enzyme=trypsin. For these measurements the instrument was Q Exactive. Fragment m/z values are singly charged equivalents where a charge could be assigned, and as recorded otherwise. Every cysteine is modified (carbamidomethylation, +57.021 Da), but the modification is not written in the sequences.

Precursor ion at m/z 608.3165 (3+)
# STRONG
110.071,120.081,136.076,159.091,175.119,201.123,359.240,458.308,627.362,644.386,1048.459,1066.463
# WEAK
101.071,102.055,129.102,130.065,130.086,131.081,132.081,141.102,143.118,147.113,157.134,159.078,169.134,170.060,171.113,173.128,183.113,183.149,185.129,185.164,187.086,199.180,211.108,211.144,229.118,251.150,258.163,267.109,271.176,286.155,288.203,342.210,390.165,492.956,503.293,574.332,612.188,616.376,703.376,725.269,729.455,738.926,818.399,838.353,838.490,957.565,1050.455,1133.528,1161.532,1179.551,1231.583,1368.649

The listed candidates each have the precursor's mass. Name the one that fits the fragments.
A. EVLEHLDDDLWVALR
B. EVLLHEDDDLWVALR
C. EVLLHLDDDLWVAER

Option B. b and y ions matched in the spectrum: 8 for A, 10 for B and 4 for C.

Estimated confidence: secure, 99%
Labelled peaks:
102.06,a(1)
110.07,immonium H
143.12,int(VA-28)
157.13,int(AL-28)
159.09,immonium W
171.11,int(VA)
175.12,y(1)
185.13,int(AL)
201.12,a(2)
211.11,b(2)-18
229.12,b(2)
251.15,int(LH)
267.11,int(HE)
271.18,y(2)-17
286.16,int(WV)
288.20,y(2)
342.21,y(3)-17
359.24,y(3)
458.31,y(4)
574.33,b(5)-18
627.36,y(5)-17
644.39,y(5)
703.38,b(6)-18
818.40,b(7)-18
1048.46,b(9)-18
1066.46,b(9)
1161.53,b(10)-18
1179.55,b(10)
1231.58,y(10)
1368.65,y(11)